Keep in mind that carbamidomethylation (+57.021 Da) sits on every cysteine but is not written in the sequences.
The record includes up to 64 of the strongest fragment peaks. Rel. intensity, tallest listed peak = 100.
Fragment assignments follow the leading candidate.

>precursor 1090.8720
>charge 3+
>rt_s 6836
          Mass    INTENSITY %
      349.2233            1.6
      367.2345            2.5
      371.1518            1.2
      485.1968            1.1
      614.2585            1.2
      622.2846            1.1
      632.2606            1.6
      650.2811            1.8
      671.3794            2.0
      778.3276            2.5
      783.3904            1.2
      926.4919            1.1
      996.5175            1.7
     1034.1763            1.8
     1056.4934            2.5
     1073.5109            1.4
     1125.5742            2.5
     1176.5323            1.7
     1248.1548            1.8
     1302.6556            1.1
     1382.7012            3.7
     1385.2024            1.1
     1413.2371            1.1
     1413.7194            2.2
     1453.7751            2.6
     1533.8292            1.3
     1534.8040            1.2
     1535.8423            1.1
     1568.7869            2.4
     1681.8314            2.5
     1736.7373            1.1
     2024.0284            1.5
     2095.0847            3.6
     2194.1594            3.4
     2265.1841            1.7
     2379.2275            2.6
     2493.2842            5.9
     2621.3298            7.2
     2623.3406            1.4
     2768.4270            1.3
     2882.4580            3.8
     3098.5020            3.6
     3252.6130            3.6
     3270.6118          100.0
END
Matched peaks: y8 996.5175, y9 +E 1125.5742, y12 +ASV 1382.7012, y14 +DA 1568.7869, y15 +L 1681.8314, y17++ +AV 926.4919, y19 +TA 2024.0284, y20 +A 2095.0847, y21 +V 2194.1594, y22 +A 2265.1841, y23 +N 2379.2275, y24 +N 2493.2842, y25 +Q 2621.3298, y26 +F 2768.4270, y27++ +G 1413.2371, y28 +G 2882.4580, y30 +SE 3098.5020, b7 650.2811, b8 +Q 778.3276, b12 1176.5323, y25-NH3++ 1302.6556, b4-H2O 371.1518, b6-H2O 485.1968, b7-H2O 632.2606, a7 622.2846, parent 3270.6118
Suggested sequence: TASEGGFQNNAVATAAVLDAASVEVNGRPYYK
Posterior probability: 0.99
Could also be: nothing close
Elemental formula: C142H220N40O49
Calculated monoisotopic mass: 3269.5953 Da
Mass error: -0.3 ppm
Share of listed intensity explained: 84%
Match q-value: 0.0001
Residues the ladder does not order: T1-A2, S3-E4, T14-A15, A16-V17, D19-A20, A21-V23, V25-K32

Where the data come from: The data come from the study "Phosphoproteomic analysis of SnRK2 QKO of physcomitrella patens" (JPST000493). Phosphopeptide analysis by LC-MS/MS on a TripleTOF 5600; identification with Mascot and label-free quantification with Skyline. Recorded for this sample: organism: Physcomitrella patens. Proteolysis: trypsin. The mass spectrometer used for acquisition was TripleTOF 5600.